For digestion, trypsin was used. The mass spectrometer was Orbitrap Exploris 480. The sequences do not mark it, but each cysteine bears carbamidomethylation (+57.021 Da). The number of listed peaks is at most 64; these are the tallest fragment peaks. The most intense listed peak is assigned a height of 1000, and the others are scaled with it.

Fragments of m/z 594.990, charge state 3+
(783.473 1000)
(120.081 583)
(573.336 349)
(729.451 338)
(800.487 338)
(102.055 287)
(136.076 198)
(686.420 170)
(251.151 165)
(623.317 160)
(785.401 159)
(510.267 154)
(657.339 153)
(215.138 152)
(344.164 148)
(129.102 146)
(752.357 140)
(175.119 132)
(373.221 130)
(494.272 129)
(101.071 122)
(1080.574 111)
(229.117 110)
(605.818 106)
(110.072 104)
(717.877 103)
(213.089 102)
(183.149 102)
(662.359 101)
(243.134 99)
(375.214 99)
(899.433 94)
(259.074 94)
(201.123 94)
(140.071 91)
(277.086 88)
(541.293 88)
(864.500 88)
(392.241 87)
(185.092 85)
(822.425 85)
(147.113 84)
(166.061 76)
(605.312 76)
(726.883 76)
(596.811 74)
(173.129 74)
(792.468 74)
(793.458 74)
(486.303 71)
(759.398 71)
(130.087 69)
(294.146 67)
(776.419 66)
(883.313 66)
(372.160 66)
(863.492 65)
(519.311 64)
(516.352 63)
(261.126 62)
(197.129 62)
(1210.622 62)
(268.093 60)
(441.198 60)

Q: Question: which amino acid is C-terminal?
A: Residue: arginine (R).

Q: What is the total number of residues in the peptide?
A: 16 residues.

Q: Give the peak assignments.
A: 101.071 imm. Q, 110.072 imm. H, 120.081 imm. F, 173.129 int. LS-CO, 175.119 y1, 201.123 int. LS, 251.151 b2, 373.221 y3, 392.241 y7++, 486.303 y4, 510.267 b5, 573.336 y5, 596.811 b11-H2O++, 605.818 b11++, 657.339 b6, 686.420 y6, 783.473 y7, 785.401 b7, 899.433 b8, 1210.622 b11

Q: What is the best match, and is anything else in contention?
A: LHSTAFQNTPLSLPTR
Reliability: secure
Runners-up: none found

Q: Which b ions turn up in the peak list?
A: b2, b5, b6, b7, b8 and b11.